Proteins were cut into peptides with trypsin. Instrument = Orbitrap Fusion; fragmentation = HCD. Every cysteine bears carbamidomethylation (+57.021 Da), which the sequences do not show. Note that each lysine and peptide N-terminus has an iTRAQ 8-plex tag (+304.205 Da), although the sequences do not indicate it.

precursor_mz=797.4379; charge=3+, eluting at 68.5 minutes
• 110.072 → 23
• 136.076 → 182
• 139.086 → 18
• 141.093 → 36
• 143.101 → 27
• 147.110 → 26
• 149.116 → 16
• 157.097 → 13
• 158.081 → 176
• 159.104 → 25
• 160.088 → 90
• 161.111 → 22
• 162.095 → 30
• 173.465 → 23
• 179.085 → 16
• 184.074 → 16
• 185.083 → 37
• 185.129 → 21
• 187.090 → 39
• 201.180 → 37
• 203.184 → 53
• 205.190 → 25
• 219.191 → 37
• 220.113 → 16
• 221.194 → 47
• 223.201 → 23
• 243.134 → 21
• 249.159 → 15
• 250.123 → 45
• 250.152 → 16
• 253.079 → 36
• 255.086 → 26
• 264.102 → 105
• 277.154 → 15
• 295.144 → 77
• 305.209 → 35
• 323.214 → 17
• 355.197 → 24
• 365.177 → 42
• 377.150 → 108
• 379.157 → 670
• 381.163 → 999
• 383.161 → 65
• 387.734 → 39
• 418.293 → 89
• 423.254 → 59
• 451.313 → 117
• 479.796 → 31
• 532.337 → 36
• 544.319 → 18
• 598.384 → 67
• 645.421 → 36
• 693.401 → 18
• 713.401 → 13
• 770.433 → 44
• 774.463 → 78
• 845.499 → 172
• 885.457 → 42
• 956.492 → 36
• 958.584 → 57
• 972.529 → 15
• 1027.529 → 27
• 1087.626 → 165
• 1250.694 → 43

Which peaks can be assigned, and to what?
136.076 imm(Y)
305.209 tag ion
418.293 b1
451.313 y1
532.337 b2
598.384 y2
645.421 b3
770.433 y4
774.463 b4
845.499 b5
885.457 y5
956.492 y6
958.584 b6
1027.529 y7
1087.626 b7
1250.694 b8

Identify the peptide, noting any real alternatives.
{"LNLEAIEYLAADGDFK": "confident"}

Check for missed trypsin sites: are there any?
Missed cleavages: none.

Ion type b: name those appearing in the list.
b1, b2, b3, b4, b5, b6, b7 and b8.

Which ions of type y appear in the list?
y1, y2, y4, y5, y6 and y7.

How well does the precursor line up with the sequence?
Calc. m/z 797.4403, error -3.0 ppm.